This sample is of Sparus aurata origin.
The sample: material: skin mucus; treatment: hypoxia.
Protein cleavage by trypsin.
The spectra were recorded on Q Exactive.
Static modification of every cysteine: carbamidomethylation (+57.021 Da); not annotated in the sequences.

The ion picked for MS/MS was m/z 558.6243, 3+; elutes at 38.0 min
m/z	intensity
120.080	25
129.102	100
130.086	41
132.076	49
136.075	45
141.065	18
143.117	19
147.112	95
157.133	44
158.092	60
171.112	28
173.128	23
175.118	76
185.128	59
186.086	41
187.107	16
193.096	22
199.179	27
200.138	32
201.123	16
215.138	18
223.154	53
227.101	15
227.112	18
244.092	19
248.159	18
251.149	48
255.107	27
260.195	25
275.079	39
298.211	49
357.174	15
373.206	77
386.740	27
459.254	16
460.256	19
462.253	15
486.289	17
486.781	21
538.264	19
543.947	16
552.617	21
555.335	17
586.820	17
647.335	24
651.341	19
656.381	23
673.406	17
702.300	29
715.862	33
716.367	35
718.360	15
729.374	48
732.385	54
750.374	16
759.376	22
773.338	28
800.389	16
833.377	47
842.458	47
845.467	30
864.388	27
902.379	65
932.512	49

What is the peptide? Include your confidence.
* SREEAEAEVTALGRR, 99%

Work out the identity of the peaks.
158.092 -> y_1-NH3+ | 175.118 -> y_1+ | 227.112 -> b_2-NH3+ | 386.740 -> y_7++ | 486.781 -> y_9++ | 552.617 -> prec-H2O+++ | 555.335 -> y_5-NH3+ | 586.820 -> y_11++ | 651.341 -> y_12++ | 656.381 -> y_6-NH3+ | 673.406 -> y_6+ | 702.300 -> b_6+ | 715.862 -> y_13++ | 716.367 -> y_13++ iso1 | 750.374 -> b_14++ | 773.338 -> b_7+ | 902.379 -> b_8+
Looks chimeric with: NCLENLPEK [z=2] - 147.112 -> y_1+ | 275.079 -> b_2+ | 373.206 -> y_3+ | 486.289 -> y_4+ | 729.374 -> y_6+ | 842.458 -> y_7+